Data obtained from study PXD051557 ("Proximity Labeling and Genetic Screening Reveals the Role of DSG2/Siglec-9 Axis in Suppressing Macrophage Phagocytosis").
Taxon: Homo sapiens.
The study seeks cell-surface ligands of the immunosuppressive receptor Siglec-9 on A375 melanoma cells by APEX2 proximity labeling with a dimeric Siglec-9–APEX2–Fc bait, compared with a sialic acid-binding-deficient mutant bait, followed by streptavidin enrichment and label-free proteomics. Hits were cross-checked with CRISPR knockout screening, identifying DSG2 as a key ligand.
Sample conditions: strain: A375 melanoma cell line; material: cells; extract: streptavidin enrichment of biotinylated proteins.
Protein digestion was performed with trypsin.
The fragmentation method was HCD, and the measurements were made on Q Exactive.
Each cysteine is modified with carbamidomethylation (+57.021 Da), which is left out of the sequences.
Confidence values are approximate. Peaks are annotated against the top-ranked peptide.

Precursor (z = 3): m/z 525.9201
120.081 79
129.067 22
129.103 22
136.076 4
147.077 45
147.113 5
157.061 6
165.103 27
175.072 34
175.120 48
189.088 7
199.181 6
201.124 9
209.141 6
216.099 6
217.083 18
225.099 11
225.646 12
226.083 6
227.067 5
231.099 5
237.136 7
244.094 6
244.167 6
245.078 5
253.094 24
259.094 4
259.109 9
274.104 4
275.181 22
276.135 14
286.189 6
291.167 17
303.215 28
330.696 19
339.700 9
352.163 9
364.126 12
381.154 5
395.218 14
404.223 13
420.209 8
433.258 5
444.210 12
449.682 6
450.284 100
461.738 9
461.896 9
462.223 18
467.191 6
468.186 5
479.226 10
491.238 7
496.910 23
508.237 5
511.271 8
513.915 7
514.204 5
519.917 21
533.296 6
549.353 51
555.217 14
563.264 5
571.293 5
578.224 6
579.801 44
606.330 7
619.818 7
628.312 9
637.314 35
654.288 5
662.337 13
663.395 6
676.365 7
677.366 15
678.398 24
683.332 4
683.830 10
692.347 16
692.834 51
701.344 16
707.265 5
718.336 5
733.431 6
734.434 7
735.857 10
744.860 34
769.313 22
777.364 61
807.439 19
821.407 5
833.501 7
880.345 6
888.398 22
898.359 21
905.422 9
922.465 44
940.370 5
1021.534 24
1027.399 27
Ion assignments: 175.120 is y(1) | 303.215 is y(2) | 450.284 is y(3) | 225.646 is y(3)(2+) | 549.353 is y(4) | 275.181 is y(4)(2+) | 678.398 is y(5) | 339.700 is y(5)(2+) | 807.439 is y(6) | 404.223 is y(6)(2+) | 922.465 is y(7) | 461.738 is y(7)(2+) | 1021.534 is y(8) | 511.271 is y(8)(2+) | 579.801 is y(9)(2+) | 637.314 is y(10)(2+) | 701.344 is y(11)(2+) | 744.860 is y(12)(2+) | 496.910 is y(12)(3+) | 175.072 is b(2) | 555.217 is b(5) | 654.288 is b(6) | 769.313 is b(7) | 898.359 is b(8) | 449.682 is b(8)(2+) | 1027.399 is b(9) | 514.204 is b(9)(2+) | 286.189 is y(2)-NH3 | 433.258 is y(3)-NH3 | 330.696 is y(5)-H2O(2+) | 395.218 is y(6)-H2O(2+) | 571.293 is y(9)-NH3(2+) | 628.312 is y(10)-H2O(2+) | 692.834 is y(11)-NH3(2+) | 735.857 is y(12)-H2O(2+) | 157.061 is b(2)-H2O | 880.345 is b(8)-H2O | 147.077 is a(2) | 519.917 is parent-H2O(3+) | 209.141 is internal HV-CO | 216.099 is internal SQ | 217.083 is internal DE-CO | 225.099 is internal DH-CO | 227.067 is internal DE-H2O | 231.099 is internal EE-CO | 237.136 is internal HV | 244.094 is internal QD | 245.078 is internal DE | 253.094 is internal DH | 259.094 is internal EE | 352.163 is internal DHV | 381.154 is internal QDH | 467.191 is internal DHVD | 468.186 is internal SQDH | 120.081 is Imm-F
Top candidate: SSQDHVDEEVFKR
Conf.: 99%
PTMs: none
Chemical formula: C66H102N20O25
Mass error: +3.8 ppm
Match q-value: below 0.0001
From protein: Serine/threonine-protein kinase RIO1 (RIOK1, Q9BRS2)
Organism: Homo sapiens
Residues the ladder does not order: none